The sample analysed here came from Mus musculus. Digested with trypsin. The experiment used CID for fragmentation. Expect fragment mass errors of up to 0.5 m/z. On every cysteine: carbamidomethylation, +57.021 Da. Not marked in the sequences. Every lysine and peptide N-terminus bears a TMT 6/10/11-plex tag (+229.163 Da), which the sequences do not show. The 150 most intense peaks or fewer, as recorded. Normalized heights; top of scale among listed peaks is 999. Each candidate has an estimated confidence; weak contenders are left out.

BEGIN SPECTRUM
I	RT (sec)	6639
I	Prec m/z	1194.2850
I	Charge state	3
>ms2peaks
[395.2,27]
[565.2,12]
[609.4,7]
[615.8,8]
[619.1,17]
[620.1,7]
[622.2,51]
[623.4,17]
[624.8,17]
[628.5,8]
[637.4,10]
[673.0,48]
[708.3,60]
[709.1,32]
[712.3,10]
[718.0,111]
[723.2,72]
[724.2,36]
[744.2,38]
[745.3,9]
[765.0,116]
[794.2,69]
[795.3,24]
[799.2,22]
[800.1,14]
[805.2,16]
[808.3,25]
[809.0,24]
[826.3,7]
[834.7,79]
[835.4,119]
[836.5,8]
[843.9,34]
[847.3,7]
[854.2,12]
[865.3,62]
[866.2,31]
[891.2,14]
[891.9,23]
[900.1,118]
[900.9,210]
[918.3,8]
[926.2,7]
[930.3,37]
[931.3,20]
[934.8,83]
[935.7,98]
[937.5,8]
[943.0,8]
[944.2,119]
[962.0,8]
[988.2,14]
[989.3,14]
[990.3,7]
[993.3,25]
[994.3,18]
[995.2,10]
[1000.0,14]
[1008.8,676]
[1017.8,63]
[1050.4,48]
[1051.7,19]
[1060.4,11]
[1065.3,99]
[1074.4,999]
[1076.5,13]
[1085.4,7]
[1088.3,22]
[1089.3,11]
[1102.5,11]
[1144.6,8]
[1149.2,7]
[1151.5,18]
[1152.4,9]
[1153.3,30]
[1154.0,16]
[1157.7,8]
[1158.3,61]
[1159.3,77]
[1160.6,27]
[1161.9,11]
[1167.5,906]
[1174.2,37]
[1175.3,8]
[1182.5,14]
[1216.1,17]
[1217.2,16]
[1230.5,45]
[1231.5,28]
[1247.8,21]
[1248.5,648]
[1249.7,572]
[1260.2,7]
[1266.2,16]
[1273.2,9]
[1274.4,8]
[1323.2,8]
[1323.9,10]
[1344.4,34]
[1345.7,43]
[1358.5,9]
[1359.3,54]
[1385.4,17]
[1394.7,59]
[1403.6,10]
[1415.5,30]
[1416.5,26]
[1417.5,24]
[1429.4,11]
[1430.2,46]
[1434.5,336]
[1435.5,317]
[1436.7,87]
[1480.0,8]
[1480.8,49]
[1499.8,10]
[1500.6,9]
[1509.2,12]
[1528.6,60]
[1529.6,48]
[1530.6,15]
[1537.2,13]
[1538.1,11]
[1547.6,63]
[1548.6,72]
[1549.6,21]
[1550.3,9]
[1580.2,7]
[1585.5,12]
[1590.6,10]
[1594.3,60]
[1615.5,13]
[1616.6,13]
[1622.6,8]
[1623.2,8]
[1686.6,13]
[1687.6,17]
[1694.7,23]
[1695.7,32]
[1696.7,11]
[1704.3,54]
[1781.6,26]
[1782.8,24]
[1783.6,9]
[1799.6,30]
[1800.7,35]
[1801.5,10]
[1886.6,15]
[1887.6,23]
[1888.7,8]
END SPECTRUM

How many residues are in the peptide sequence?
36 residues in total.

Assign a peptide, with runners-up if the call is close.
1. LGSWAGEGTAGGAALSALSFLWPTGGAAATGGLGYR, 0.99

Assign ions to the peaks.
622.2 = y6, 623.4 = y6 M+1, 718.0 = y15^2+, 723.2 = y7, 724.2 = y7 M+1, 744.2 = b5, 745.3 = b5 M+1, 794.2 = y8, 795.3 = y8 M+1, 865.3 = y9, 866.2 = y9 M+1, 900.9 = b18^2+, 930.3 = b7, 931.3 = b7 M+1, 934.8 = b19-H2O^2+, 944.2 = b19^2+, 993.3 = y11, 994.3 = y11 M+1, 1008.8 = b20-H2O^2+, 1050.4 = y12, 1065.3 = b21-H2O^2+ or b21-NH3^2+, 1074.4 = b21^2+, 1088.3 = b9, 1089.3 = b9 M+1, 1159.3 = b10, 1167.5 = b22^2+, 1230.5 = y14-H2O, 1248.5 = y14, 1344.4 = b13, 1415.5 = b14, 1434.5 = y15, 1435.5 = y15 M+1, 1694.7 = y17, 1781.6 = y18, 1782.8 = y18 M+1, 1799.6 = b18, 1800.7 = b18 M+1

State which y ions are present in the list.
y6, y7, y8, y9, y11, y12, y14, y15, y17 and y18.